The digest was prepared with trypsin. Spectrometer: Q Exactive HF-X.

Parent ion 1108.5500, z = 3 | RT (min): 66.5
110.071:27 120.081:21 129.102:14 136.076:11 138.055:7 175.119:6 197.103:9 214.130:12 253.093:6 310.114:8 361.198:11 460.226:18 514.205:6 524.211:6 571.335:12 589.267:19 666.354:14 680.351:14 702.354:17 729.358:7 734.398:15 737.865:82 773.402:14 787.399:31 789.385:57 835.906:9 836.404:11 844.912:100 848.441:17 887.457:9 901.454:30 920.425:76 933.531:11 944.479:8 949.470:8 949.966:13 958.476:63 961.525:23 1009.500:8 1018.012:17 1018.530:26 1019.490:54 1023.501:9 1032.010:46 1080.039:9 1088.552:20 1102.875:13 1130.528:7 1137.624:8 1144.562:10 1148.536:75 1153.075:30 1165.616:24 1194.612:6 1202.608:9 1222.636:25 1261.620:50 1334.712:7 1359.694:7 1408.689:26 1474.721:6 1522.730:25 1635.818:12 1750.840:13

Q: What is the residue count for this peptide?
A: 29 residues long.

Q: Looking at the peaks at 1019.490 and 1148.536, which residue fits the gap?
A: The spacing of 129.046 matches glutamate (E), whose residue mass is 129.043.

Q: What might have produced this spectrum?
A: GRFPLYNLGFGHDVDLNFLEVMSLENNGR - high

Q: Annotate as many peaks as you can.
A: 175.119: y1, 460.226: y4, 589.267: y5, 702.354: y6, 789.385: y7, 920.425: y8, 1019.490: y9, 1148.536: y10, 1261.620: y11, 1408.689: y12, 1522.730: y13, 1635.818: y14, 1750.840: y15, 214.130: b2, 361.198: b3, 571.335: b5, 734.398: b6, 848.441: b7, 961.525: b8, 1165.616: b10, 1222.636: b11, 1359.694: b12, 680.351: b12^2, 1474.721: b13, 737.865: b13^2, 787.399: b14^2, 844.912: b15^2, 901.454: b16^2, 958.476: b17^2, 1032.010: b18^2, 1088.552: b19^2, 1153.075: b20^2, 1202.608: b21^2, 1130.528: y10-H2O, 197.103: b2-NH3, 729.358: b13-NH3^2, 835.906: b15-H2O^2, 836.404: b15-NH3^2, 949.470: b17-H2O^2, 949.966: b17-NH3^2, 1023.501: b18-NH3^2, 1080.039: b19-NH3^2, 1144.562: b20-NH3^2, 933.531: a8, 1137.624: a10, 1102.875: precursor-NH3^3, 253.093: internal-HD, 310.114: internal-GHD, 110.071: Imm-H, 120.081: Imm-F, 136.076: Imm-Y

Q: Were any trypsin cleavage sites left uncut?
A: 1; cleavage was missed after R2.

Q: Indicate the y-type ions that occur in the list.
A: y1, y4, y5, y6, y7, y8, y9, y10, y11, y12, y13, y14 and y15.

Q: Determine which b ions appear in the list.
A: b2, b3, b5, b6, b7, b8, b10, b11, b12, b13, b14, b15, b16, b17, b18, b19, b20 and b21.

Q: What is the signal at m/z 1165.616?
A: Peak m/z 1165.616 -> b10: the first 10 residues (GRFPLYNLGF), charge 1+.